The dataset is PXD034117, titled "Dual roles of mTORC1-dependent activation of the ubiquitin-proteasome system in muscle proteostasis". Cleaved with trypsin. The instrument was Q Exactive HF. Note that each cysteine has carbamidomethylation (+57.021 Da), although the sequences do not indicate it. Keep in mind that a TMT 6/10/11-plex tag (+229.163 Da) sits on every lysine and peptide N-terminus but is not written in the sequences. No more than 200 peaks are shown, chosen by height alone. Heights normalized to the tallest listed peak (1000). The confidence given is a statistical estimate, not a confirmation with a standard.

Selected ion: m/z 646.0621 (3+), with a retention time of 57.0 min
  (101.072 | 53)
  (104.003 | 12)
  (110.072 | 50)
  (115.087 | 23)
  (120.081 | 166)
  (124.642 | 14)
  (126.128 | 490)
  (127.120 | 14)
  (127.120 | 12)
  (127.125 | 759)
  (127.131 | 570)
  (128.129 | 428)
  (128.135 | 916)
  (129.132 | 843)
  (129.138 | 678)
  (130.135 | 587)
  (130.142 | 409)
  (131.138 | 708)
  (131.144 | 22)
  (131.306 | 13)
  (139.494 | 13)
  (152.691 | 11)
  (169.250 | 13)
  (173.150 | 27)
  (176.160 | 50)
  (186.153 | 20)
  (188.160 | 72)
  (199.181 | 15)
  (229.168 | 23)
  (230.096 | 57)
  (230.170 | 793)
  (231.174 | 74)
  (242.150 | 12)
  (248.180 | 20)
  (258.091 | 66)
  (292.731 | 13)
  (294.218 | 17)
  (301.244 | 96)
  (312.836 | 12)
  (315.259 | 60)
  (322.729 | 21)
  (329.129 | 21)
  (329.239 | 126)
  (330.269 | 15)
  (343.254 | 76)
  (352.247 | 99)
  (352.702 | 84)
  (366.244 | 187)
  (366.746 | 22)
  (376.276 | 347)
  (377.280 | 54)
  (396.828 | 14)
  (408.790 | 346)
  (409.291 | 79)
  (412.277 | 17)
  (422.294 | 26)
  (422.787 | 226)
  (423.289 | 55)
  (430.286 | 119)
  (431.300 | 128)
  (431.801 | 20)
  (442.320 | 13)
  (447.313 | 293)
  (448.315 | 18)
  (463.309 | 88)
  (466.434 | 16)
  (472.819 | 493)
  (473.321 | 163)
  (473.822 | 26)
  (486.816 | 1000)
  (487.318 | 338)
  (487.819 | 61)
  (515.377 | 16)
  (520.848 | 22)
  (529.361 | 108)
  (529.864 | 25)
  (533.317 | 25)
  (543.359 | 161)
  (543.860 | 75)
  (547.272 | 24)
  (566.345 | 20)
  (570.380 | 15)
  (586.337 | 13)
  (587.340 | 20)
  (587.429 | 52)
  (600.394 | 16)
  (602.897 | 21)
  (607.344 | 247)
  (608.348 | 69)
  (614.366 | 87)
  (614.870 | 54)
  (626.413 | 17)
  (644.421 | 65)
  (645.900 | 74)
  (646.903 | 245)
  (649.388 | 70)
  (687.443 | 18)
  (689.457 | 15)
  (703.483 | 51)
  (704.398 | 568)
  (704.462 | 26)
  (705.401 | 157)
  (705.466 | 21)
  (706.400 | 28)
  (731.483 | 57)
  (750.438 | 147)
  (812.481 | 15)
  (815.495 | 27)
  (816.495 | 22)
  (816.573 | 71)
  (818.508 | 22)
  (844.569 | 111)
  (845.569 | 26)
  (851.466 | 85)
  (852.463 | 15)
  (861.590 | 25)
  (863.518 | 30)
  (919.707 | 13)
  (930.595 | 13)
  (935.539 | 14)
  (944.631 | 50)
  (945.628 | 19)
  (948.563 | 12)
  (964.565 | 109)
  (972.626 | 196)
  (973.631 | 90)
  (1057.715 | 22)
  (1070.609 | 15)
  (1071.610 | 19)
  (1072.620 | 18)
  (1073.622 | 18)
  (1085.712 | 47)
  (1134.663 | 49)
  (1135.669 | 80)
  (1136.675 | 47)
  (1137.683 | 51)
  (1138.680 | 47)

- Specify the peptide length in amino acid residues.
  Length: 11 residues.

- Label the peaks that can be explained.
  - y1 +K, 376.276
- y2 +A, 447.313
- y3 +C, 607.344
- y4 +P, 704.398
- y4^2+, 352.702
- y5 +F, 851.466
- b1 +K, 587.429
- b1^2+, 294.218
- b2^2+ +G, 322.729
- b3 +S, 731.483
- b3^2+, 366.244
- b4 +L, 844.569
- b4^2+, 422.787
- b5 +Q, 972.626
- b5^2+, 486.816
- b6 +L, 1085.712
- b6^2+, 543.359
- y2-NH3, 430.286
- a3, 703.483
- a4, 816.573
- a5, 944.631
- a6, 1057.715
- PC-CO internal, 230.096
- LQ internal, 242.150
- PC internal, 258.091
- PCA internal, 329.129
- imm(Q), 101.072
- imm(F), 120.081
- tag ion, 230.170
- reporter, 126.128
- reporter, 127.120
- reporter, 127.120
- reporter, 127.125
- reporter, 127.131
- reporter, 128.129
- reporter, 128.135
- reporter, 129.132
- reporter, 129.138
- reporter, 130.135
- reporter, 130.142
- reporter, 131.138
- reporter, 131.144
- tag ion 13C, 231.174
- b3^2+ 13C, 366.746
- y1 13C, 377.280
- b4^2+ 13C, 423.289
- y2 13C, 448.315
- b5^2+ 13C, 487.318
- b5^2+ 13C2, 487.819
- b6^2+ 13C, 543.860
- y3 13C, 608.348
- y4 13C, 705.401
- y4 13C2, 706.400
- b4 13C, 845.569
- y5 13C, 852.463
- a5 13C, 945.628
- b5 13C, 973.631

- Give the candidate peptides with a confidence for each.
  * KGSLQLFPCAK - 0.99
Another precursor seems to contribute: VTITWSK/2 at m/z 646.90, with y2 463.309, b4 644.421, y3 649.388, y4 750.438, y5 863.518, y6 964.565